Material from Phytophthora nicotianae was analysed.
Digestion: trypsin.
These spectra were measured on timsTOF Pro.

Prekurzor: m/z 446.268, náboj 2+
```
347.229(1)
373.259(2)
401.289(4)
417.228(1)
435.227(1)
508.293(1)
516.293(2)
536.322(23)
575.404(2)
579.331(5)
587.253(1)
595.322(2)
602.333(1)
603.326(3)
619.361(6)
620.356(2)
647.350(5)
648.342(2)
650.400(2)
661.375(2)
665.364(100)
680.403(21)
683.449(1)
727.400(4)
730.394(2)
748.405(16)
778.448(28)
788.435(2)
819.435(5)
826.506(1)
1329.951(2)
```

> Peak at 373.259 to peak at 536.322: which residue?
The step is 163.063; tyrosine (Y) has residue mass 163.063 and matches it.

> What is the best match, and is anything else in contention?
LIEYVVR
Match confidence: near certain, 98%

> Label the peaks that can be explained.
373.26	y_3
536.32	y_4
665.36	y_5
778.45	y_6
647.35	y_5-H2O
648.34	y_5-NH3

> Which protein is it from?
Serine/threonine-protein phosphatase 6 regulatory subunit 3-B (AM587_10016516, A0A0W8CB94), residues 71 to 77; it is shared, with other genes numbering 3.

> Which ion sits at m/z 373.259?
Ion y_3 is the peak at m/z 373.259: the last 3 residues (VVR), charge 1+.